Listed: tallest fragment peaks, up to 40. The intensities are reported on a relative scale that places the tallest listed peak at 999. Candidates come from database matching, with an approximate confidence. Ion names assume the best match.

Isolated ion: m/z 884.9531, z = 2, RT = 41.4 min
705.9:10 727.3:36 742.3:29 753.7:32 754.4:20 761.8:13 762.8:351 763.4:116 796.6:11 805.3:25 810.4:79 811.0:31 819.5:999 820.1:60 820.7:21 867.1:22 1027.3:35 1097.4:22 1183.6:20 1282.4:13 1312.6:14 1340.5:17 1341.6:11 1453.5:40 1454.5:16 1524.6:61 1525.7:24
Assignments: 1027.3 = y9 | 1183.6 = y10 +R | 742.3 = b6 | 1097.4 = b9 +PEE | 1340.5 = b11 +DQ | 1453.5 = b12 +L | 727.3 = b12++ | 1524.6 = b13 +A | 762.8 = b13++ | 819.5 = b14++ +L | 1341.6 = b11 isotope | 1454.5 = b12 isotope | 1525.7 = b13 isotope
Candidate peptides:
  DDLIERPEEDQLALL: high, 99%
Elemental formula: C76H125N19O29 | Precursor mass error: +1.5 ppm | Bond coverage: 7 of 14 | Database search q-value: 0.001

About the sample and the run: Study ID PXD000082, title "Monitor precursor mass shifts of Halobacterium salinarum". The study's record names Halobacterium salinarum and Homo sapiens. The sample: strain: NRC-1; material: gas vesicle-depleted cell lysate; medium: complex Halobacterium medium with trace metals (CM+). Protein digestion was performed with trypsin. Tandem mass spectra were obtained on LTQ Orbitrap by means of CID fragmentation. Fragment tolerance: 0.5 m/z.